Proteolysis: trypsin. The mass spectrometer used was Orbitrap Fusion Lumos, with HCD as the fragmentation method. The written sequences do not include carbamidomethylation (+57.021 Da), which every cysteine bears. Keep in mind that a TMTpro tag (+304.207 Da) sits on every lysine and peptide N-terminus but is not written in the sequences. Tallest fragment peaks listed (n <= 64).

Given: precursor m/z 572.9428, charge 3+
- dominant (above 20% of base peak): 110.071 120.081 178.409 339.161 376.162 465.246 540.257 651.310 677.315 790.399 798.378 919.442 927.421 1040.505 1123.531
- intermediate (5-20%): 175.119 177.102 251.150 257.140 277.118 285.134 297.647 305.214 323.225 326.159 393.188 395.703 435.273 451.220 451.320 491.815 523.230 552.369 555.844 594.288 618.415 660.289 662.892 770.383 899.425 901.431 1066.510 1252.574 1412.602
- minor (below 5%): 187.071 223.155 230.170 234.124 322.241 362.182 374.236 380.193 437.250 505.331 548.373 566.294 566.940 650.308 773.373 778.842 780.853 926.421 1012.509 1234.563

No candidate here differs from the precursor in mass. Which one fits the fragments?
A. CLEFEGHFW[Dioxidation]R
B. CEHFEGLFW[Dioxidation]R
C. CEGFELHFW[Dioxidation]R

Selected: C, CEGFELHFW[Dioxidation]R. In terms of matched b and y ions, the counts are 8 for A, 7 for B and 17 for C.

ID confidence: high
Fragment ions:
- imm(H), 110.071
- imm(F), 120.081
- y1+, 175.119
- int. EG, 187.071
- int. LH-CO, 223.155
- int. LH, 251.150
- int. HF-CO, 257.140
- int. FE, 277.118
- int. HF, 285.134
- intact tag, 305.214
- y4++, 339.161
- int. ELH-H2O, 362.182
- y2-NH3+, 376.162
- int. ELH, 380.193
- y2+, 393.188
- y5++, 395.703
- a1+, 437.250
- y6-H2O++, 451.220
- b1+, 465.246
- y3-NH3+, 523.230
- y3+, 540.257
- a2+, 566.294
- parent-H2O+++, 566.940
- b2+, 594.288
- b3+, 651.310
- y4-NH3+, 660.289
- y4+, 677.315
- a4+, 770.383
- y5-NH3+, 773.373
- y5+, 790.399
- b4+, 798.378
- a5+, 899.425
- y6-H2O+, 901.431
- y6+, 919.442
- b5+, 927.421
- a6+, 1012.509
- b6+, 1040.505
- y7+, 1066.510
- y8+, 1123.531
- y9-H2O+, 1234.563
- y9+, 1252.574